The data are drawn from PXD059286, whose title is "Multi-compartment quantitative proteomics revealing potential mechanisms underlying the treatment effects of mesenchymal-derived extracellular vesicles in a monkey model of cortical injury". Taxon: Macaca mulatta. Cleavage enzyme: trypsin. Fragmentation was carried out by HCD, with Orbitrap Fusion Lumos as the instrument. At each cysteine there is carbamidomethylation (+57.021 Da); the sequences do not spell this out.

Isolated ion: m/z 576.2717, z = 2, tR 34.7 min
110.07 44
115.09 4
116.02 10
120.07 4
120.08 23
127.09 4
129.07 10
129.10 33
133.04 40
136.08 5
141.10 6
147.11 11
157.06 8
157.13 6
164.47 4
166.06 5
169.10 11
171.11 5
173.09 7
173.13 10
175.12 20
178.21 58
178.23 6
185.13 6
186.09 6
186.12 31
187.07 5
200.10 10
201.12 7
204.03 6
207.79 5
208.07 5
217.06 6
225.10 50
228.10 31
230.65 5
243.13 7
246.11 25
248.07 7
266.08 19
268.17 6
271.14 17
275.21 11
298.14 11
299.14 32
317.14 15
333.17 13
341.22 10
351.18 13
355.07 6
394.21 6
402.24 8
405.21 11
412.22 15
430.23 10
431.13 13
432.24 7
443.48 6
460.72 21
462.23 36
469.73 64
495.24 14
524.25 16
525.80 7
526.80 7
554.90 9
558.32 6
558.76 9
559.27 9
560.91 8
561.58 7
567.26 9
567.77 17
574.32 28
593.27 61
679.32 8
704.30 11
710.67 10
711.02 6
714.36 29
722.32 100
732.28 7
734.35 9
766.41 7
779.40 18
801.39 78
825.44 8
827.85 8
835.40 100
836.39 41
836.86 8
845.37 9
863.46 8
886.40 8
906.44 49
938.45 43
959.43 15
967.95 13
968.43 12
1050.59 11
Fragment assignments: 175.12 -> y1; 228.10 -> b3-H2O; 246.11 -> b3; 299.14 -> b4-H2O; 317.14 -> b4; 402.24 -> a5; 405.21 -> y3; 412.22 -> b5-H2O; 430.23 -> b5; 462.23 -> y4; 495.24 -> y9-H2O 2+; 559.27 -> b6; 567.26 -> precursor-H2O 2+; 593.27 -> y5; 704.30 -> y6-H2O; 722.32 -> y6; 835.40 -> y7; 906.44 -> y8
Proposed peptide: SGTALEMGTER
Probability: 99%
PTMs: none
Molecular formula: C45H78N14O19S
Explained intensity: 32%
Bond coverage: 7 of 10
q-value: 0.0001
Neutral mass: 1150.529 Da